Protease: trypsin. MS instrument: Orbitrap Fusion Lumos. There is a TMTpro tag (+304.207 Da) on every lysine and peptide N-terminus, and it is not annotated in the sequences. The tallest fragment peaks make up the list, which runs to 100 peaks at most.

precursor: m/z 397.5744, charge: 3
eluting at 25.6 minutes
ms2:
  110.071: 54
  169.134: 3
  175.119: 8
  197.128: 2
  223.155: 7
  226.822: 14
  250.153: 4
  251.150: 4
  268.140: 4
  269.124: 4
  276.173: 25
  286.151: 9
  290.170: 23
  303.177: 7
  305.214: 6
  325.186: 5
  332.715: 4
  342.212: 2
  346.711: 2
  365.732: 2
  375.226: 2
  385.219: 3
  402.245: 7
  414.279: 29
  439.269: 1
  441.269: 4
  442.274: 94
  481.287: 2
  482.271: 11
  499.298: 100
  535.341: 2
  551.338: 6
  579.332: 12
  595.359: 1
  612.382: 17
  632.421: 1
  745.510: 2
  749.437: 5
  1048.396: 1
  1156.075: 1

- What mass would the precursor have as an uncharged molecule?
  It comes to 1189.701 Da, via (m/z − 1.00728) × 3.

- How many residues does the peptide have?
  The peptide is 7 residues long.

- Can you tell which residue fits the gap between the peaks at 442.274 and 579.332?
  Taking the difference yields 137.058, in agreement with histidine (H), residue mass 137.059.

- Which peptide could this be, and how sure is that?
  HHLPVQR
ID confidence: 99%
Could also be: none close

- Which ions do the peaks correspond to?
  [(175.12, "y1"), (303.18, "y2"), (402.25, "y3"), (499.30, "y4"), (250.15, "y4++"), (612.38, "y5"), (749.44, "y6"), (375.23, "y6++"), (442.27, "b1"), (579.33, "b2"), (290.17, "b2++"), (346.71, "b3++"), (286.15, "y2-NH3"), (385.22, "y3-NH3"), (481.29, "y4-H2O"), (482.27, "y4-NH3"), (595.36, "y5-NH3"), (414.28, "a1"), (551.34, "a2"), (169.13, "internal PV-CO"), (197.13, "internal PV"), (223.16, "internal HL-CO"), (251.15, "internal HL"), (325.19, "internal PVQ"), (110.07, "H immonium"), (305.21, "intact tag")]

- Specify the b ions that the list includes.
  b1, b2 and b3.